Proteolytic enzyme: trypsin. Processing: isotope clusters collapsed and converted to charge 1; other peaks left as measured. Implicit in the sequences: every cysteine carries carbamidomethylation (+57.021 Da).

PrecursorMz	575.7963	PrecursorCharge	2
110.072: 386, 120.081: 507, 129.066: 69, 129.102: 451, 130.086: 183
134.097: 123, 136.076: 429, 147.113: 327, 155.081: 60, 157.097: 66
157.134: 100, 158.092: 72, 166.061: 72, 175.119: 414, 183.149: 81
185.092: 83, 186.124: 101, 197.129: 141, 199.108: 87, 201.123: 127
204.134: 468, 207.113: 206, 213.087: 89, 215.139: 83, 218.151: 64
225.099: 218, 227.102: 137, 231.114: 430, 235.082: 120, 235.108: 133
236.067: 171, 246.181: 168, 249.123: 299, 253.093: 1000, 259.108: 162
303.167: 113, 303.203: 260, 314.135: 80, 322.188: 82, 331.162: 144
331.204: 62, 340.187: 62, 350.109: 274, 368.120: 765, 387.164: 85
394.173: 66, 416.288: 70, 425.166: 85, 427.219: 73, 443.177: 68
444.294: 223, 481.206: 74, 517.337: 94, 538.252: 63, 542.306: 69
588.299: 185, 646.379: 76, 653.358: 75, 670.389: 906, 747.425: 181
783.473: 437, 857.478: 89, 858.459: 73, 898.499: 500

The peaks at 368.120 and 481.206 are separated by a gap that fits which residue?
The distance between the peaks is 113.086, which fits the residue mass of leucine or isoleucine (L/I), 113.084.

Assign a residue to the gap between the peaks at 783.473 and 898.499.
The observed gap, 115.026, agrees with the residue mass of aspartate (D), 115.027.

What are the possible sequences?
DHDLPELGVR
Estimated probability: 99%
Lower-ranked matches: n/a

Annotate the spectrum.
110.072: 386 imm(H), 120.081: 507 unknown, 129.066: 69 unknown, 129.102: 451 internal GV-CO, 130.086: 183 unknown
134.097: 123 unknown, 136.076: 429 unknown, 147.113: 327 unknown, 155.081: 60 unknown, 157.097: 66 internal GV
157.134: 100 unknown, 158.092: 72 y1-NH3, 166.061: 72 unknown, 175.119: 414 y1, 183.149: 81 unknown
185.092: 83 unknown, 186.124: 101 unknown, 197.129: 141 unknown, 199.108: 87 internal PE-CO, 201.123: 127 unknown
204.134: 468 unknown, 207.113: 206 unknown, 213.087: 89 unknown, 215.139: 83 unknown, 218.151: 64 unknown
225.099: 218 a2, 227.102: 137 internal PE, 231.114: 430 unknown, 235.082: 120 b2-H2O, 235.108: 133 unknown
236.067: 171 unknown, 246.181: 168 unknown, 249.123: 299 unknown, 253.093: 1000 b2, 259.108: 162 unknown
303.167: 113 unknown, 303.203: 260 unknown, 314.135: 80 unknown, 322.188: 82 unknown, 331.162: 144 unknown
331.204: 62 unknown, 340.187: 62 internal LPE, 350.109: 274 b3-H2O, 368.120: 765 b3, 387.164: 85 unknown
394.173: 66 unknown, 416.288: 70 unknown, 425.166: 85 unknown, 427.219: 73 unknown, 443.177: 68 unknown
444.294: 223 y4, 481.206: 74 b4, 517.337: 94 unknown, 538.252: 63 unknown, 542.306: 69 unknown
588.299: 185 unknown, 646.379: 76 unknown, 653.358: 75 y6-NH3, 670.389: 906 y6, 747.425: 181 unknown
783.473: 437 y7, 857.478: 89 unknown, 858.459: 73 unknown, 898.499: 500 y8

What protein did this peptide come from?
Cysteine--tRNA ligase, cytoplasmic (LOC118263278, A0A9R0CVZ2, Spodoptera frugiperda), residues 602 to 611 (other genes whose proteins hold it: 1).

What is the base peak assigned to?
The annotation at m/z 253.093 is b2, which stands for the first 2 residues (DH), charge 1+.